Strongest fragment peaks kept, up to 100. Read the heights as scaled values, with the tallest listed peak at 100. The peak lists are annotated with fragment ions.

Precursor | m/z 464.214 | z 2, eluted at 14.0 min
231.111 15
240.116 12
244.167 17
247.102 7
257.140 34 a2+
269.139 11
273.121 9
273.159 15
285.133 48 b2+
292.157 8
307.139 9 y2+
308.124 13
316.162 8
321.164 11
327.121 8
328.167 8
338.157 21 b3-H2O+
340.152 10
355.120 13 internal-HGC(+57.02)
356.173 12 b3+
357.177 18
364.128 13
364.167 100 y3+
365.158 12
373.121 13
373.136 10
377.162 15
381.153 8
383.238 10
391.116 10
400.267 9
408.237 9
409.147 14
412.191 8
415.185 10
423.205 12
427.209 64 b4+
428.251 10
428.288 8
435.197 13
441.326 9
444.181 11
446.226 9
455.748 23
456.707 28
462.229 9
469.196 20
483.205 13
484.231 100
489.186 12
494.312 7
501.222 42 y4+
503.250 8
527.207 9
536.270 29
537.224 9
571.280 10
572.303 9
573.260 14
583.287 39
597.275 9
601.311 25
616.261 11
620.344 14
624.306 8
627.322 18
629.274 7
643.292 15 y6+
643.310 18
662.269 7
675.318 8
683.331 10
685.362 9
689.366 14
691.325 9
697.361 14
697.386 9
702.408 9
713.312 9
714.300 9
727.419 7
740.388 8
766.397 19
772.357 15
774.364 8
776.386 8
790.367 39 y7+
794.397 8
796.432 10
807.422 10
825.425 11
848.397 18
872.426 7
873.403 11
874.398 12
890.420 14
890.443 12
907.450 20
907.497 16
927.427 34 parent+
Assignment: HFAAHGC(+57.02)K
ID confidence: near certain
Other candidates: none close
Mods: carbamidomethylation on C7
Formula: C40H58N14O10S
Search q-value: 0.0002

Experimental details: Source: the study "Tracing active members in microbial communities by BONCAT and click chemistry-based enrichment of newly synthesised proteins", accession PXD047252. The study covers Saccharomyces cerevisiae and Escherichia coli str. K-12 substr. W3110. Conditions of this sample: extract: newly synthesised protein eluate (amino acid-blocked streptavidin beads). Enzyme: trypsin. Instrument | Bruker Daltonics timsTOF series.